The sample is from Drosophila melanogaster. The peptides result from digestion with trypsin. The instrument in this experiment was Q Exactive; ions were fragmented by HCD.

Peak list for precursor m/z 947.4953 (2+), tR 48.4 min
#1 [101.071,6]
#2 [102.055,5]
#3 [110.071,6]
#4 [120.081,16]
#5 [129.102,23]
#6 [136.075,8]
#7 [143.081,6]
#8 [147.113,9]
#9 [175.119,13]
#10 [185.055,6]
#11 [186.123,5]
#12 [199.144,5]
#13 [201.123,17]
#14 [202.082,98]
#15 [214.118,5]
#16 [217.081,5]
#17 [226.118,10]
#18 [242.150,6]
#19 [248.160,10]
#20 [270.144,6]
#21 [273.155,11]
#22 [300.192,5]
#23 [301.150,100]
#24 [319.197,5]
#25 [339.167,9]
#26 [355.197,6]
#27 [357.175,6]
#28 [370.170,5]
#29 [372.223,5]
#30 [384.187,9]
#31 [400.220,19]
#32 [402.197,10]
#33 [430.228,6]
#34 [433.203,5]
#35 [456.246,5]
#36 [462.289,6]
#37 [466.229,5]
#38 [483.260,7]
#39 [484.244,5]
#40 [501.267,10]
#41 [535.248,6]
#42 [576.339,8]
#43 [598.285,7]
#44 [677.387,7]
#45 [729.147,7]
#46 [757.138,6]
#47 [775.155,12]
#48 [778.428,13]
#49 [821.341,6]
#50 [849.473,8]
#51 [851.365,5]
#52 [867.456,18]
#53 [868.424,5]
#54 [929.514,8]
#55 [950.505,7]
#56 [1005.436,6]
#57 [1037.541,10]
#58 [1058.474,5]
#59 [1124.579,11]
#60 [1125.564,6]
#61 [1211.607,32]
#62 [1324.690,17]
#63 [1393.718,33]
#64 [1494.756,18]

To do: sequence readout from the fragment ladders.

Neutral precursor mass: 1892.976 Da, from m/z 947.4953 at charge 2+.

y series, reading in from the C-terminus, initial value water plus a proton (19.018):
y1 147.113: +128.095 = K
y2 248.160: +101.047 = T
y4 462.289: +214.129 = possibly L/I + T
y5 576.339: +114.050 = N
y6 677.387: +101.048 = T
y7 778.428: +101.041 = T
y8 849.473: +71.045 = A
y9 950.505: +101.032 = T
y10 1037.541: +87.036 = S
y11 1124.579: +87.038 = S
y12 1211.607: +87.028 = S
y13 1324.690: +113.083 = L/I
y14 1393.718: +69.028 = S(-18.01)
y15 1494.756: +101.038 = T
Going from the last y ion to the whole peptide (MH+): 399.23 = an unresolved gap

b ladder, starting at 1.007 for a proton, read from the N-terminus:
b2 202.082: +201.075 = possibly N + S
b3 301.150: +99.068 = V
b4 400.220: +99.070 = V
b5 501.267: +101.047 = T

These singly charged ions give only part of the sequence: <201.075>VVTS[Dehydrated]LSSSTATTN<214.129>TK. L stands for leucine or isoleucine, which have the same mass.

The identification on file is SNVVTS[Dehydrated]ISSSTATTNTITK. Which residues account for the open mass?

201.075: SN, 201.075 by calculation
214.129: TI, 214.132 by calculation
Peptide mass: 1892.969 Da (calculated).

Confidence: strong
Explained peaks: 147.113: y1 | 248.160: y2 | 462.289: y4 | 576.339: y5 | 677.387: y6 | 778.428: y7 | 849.473: y8 | 950.505: y9 | 1037.541: y10 | 1124.579: y11 | 1211.607: y12 | 1324.690: y13 | 1393.718: y14 | 1494.756: y15 | 202.082: b2 | 301.150: b3 | 400.220: b4 | 501.267: b5 | 129.102: y1-H2O | 185.055: b2-NH3 | 483.260: b5-H2O | 484.244: b5-NH3 | 273.155: a3 | 372.223: a4 | 186.123: int NV-CO | 199.144: int VV | 201.123: int VT | 214.118: int NV | 270.144: int VTS[Dehydrated] | 300.192: int VVT | 357.175: int S[Dehydrated]ISS | 430.228: int TNTI